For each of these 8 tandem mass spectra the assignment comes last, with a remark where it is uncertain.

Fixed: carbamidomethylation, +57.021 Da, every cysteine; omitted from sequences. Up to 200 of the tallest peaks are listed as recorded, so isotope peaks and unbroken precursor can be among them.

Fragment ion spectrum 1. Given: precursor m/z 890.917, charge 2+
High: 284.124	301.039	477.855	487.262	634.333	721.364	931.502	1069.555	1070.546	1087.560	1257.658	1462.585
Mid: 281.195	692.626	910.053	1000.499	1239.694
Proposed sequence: GPEAAGLSS[+79.9663]PLSFPSQR
ID confidence: leaning, 70%
Not ruled out: GPEAAGLS[+79.9663]SPLSFPSQR (doubtful, 20%)
The peaks do not settle the modification site.
Fragment ions for the first candidate: y4 (487.262), y5 (634.333), y6 (721.364), y8 (931.502), b3 (284.124), y10-H3PO4 (1087.560), y12-H3PO4 (1257.658)

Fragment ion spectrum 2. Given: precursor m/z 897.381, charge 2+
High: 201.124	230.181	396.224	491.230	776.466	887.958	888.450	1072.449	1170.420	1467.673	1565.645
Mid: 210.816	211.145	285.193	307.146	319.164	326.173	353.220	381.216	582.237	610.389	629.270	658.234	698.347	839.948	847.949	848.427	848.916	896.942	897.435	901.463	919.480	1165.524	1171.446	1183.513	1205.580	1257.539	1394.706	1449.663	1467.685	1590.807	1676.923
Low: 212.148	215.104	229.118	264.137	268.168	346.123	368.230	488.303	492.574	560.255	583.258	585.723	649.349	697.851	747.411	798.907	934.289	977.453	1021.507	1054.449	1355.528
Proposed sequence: DLPLGQPHYDS[+79.9663]PSCK
ID confidence: confident, 99%
Fragment ions: y2 (307.146), y4 (491.230), y5 (658.234), y9 (1170.420), y9²⁺ (585.723), y11 (1355.528), y13 (1565.645), b2 (229.118), b3 (326.173), b9 (1021.507), y5-H3PO4 (560.255), y9-H3PO4 (1072.449), y11-H3PO4 (1257.539), y11-H3PO4²⁺ (629.270), y13-H3PO4 (1467.673), b11-H3PO4 (1205.580), a2 (201.124), int(LP) (211.145), int(PLG) (268.168), int(PLGQ) (396.224)

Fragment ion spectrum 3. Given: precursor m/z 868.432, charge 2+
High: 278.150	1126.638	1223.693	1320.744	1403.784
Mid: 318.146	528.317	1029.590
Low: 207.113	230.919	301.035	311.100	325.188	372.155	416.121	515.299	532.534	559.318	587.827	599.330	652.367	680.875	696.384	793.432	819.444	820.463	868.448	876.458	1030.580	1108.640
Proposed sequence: AYT[+79.9663]PPPPLGPHPNLGK
ID confidence: confident, 99%
Fragment ions: y5 (528.317), y8 (819.444), y10 (1029.590), y10²⁺ (515.299), y11 (1126.638), y12 (1223.693), y13 (1320.744), b3 (416.121), y13-NH3²⁺ (652.367), y14-H3PO4 (1403.784), b3-H3PO4 (318.146), b9-H3PO4 (876.458), a2 (207.113), int(PNL) (325.188), int(PPLGPH) (599.330)

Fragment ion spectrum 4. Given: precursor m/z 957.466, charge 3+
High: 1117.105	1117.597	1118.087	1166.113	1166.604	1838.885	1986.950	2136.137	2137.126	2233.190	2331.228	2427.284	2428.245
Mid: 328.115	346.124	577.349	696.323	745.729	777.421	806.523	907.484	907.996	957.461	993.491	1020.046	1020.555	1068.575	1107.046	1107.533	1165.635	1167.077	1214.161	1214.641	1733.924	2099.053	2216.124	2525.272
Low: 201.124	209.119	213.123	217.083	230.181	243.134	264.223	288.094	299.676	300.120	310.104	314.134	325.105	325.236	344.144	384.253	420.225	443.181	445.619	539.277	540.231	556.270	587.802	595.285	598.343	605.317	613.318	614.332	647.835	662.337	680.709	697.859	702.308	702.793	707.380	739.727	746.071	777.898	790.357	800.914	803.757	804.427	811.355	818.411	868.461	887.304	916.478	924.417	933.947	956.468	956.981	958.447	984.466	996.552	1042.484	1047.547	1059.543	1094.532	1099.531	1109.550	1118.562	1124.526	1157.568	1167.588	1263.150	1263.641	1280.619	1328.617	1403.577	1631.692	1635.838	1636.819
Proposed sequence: [+42.0106]-SSEPPPPPQPPTHQASVGLLDT[+79.9663]PRSR
ID confidence: tentative, 45%
Not ruled out: [+42.0106]-SSEPPPPPQPPTHQASVGLLDTPRS[+79.9663]R (tentative, 45%)
The peaks do not settle the modification site.
Fragment ions for the first candidate: y5 (696.323), y6 (811.355), y7 (924.417), y9 (1094.532), y11 (1280.619), y22 (2428.245), y23 (2525.272), y23²⁺ (1263.150), b2 (217.083), b3 (346.124), b4 (443.181), b5 (540.231), y5-H3PO4 (598.343), y5-H3PO4²⁺ (299.676), y9-H3PO4 (996.552), y17-H3PO4²⁺ (907.484), y19-H3PO4²⁺ (1020.046), y20-H3PO4 (2136.137), y20-H2O (2216.124), y20-H3PO4²⁺ (1068.575), y21-H3PO4 (2233.190), y21-H3PO4²⁺ (1117.105), y21-NH3²⁺ (1157.568), y22-H3PO4²⁺ (1165.635), y23-H3PO4 (2427.284), y23-H3PO4²⁺ (1214.161), b3-H2O (328.115), int(SEP) (314.134), int(PPPQ) (420.225), int(PPPPPQ) (614.332), y19-H3PO4²⁺ iso1 (1020.555), y23²⁺ iso1 (1263.641), y20-H3PO4 iso1 (2137.126)

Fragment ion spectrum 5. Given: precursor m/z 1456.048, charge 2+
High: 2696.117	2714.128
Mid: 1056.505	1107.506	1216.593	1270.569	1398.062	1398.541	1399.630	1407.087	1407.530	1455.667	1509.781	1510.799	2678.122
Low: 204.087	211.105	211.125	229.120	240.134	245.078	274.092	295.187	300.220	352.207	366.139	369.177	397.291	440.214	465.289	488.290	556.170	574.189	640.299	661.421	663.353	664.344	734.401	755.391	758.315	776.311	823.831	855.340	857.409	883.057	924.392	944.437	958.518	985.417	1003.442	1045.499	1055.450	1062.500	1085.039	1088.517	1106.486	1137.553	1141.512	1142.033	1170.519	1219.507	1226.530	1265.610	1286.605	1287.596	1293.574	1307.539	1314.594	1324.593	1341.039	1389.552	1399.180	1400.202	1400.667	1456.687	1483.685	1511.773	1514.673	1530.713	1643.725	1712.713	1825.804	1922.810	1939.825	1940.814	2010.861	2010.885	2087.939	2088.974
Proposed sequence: EMDESLANLS[+79.9663]EDEYYS[+79.9663]EEERNAK
ID confidence: fairly confident, 90%
Fragment ions: y4 (488.290), b7 (776.311), b9 (1003.442), y7-H2O (857.409), y8-H3PO4 (944.437), y9-H3PO4 (1107.506), y10-H3PO4 (1270.569), y11-H3PO4 (1399.630), y20-H3PO4²⁺ (1219.507), b5-H2O (574.189), b7-H2O (758.315), b9-H2O (985.417), parent-H3PO4²⁺ (1407.087)

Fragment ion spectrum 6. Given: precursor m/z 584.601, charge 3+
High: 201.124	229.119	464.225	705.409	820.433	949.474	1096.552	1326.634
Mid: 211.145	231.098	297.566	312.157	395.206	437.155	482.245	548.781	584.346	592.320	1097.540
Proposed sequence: VEVTEFEDIKS[+79.9663]GYR
ID confidence: confident, 99%
Fragment ions: y3 (395.206), b2 (229.119), y4-H3PO4 (464.225), y5-H3PO4 (592.320), y6-H3PO4 (705.409), y7-H3PO4 (820.433), y8-H3PO4 (949.474), y9-H3PO4 (1096.552), y9-H3PO4²⁺ (548.781), y11-H3PO4 (1326.634), a2 (201.124), int(TE) (231.098)

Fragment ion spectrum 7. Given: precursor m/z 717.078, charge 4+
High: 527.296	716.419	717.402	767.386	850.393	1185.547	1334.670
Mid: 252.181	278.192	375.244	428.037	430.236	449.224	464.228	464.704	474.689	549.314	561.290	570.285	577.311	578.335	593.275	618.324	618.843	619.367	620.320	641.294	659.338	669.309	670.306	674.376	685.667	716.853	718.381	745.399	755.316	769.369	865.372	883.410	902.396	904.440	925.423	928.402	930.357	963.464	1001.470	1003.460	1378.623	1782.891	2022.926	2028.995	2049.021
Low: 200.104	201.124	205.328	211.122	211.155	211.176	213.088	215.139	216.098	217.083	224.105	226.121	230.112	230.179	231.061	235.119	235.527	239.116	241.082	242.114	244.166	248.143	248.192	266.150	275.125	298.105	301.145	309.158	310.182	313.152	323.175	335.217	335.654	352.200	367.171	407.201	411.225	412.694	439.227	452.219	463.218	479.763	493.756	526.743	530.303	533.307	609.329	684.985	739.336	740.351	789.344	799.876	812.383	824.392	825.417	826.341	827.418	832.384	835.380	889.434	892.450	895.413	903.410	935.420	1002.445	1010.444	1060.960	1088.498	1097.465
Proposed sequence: APPQTHLPSGASSGTGSASATHGGGS[+79.9663]PPGTR
ID confidence: fairly confident, 90%
Fragment ions: y4 (430.236), y5 (527.296), y9 (865.372), y17²⁺ (789.344), y24²⁺ (1060.960), b3 (266.150), b7 (745.399), b10²⁺ (493.756), y9-H3PO4 (767.386), y10-H3PO4 (904.440), y16-H3PO4 (1378.623), y17-H3PO4²⁺ (740.351), y19-H3PO4²⁺ (812.383), y24-H3PO4 (2022.926), b3-H2O (248.143), b8-NH3 (825.417), a7 (717.402), int(SGA) (216.098), int(PSG-H2O) (224.105), int(PSG) (242.114), int(PSGA) (313.152), int(PPQ) (323.175), int(THL) (352.200), int(QTH) (367.171), int(PQTH) (464.228), int(PQTHL) (577.311)

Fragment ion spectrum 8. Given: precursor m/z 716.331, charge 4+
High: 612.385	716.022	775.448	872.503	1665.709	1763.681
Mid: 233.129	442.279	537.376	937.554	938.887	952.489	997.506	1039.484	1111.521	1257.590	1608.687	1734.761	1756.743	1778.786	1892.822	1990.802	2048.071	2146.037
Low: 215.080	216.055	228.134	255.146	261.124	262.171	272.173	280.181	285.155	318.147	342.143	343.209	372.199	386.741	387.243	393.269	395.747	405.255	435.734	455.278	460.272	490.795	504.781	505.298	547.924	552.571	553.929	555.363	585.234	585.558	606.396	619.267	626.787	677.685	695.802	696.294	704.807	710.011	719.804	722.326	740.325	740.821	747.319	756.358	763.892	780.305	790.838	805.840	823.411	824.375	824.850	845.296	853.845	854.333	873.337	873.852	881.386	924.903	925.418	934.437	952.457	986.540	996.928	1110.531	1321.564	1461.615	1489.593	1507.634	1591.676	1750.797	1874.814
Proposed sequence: T[+79.9663]GSGGPGNHPHGPDASAEGLNPYGLVAPR
ID confidence: tentative, 55%
Not ruled out: TGS[+79.9663]GGPGNHPHGPDASAEGLNPYGLVAPR (tentative, 40%)
The peaks do not settle the modification site.
Fragment ions for the first candidate: y2 (272.173), y3 (343.209), y4 (442.279), y5 (555.363), y6 (612.385), y7 (775.448), y8 (872.503), y9 (986.540), b9 (845.296), b19 (1763.681), b20²⁺ (938.887), b21 (1990.802), y2-NH3 (255.146), b5-H3PO4 (342.143), b9-H3PO4 (747.319), b15-H3PO4 (1321.564), b16-H3PO4²⁺ (704.807), b17-H3PO4²⁺ (740.325), b17-H2O²⁺ (780.305), b18-H3PO4 (1608.687), b19-H3PO4 (1665.709), b19-H2O²⁺ (873.337), b20-H3PO4 (1778.786), b21-H3PO4 (1892.822), int(LN) (228.134), int(PY-CO) (233.129), int(PY) (261.124), int(GLN) (285.155), int(PYG) (318.147), b17-H3PO4²⁺ iso1 (740.821)

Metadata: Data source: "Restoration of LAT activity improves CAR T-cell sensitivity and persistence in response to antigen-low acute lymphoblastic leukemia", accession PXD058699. The material is from Homo sapiens. The digesting enzyme was trypsin. The data come from Q Exactive HF-X. The peak lists were processed by MaxQuant, which moves fragments of known charge to their 1+ m/z.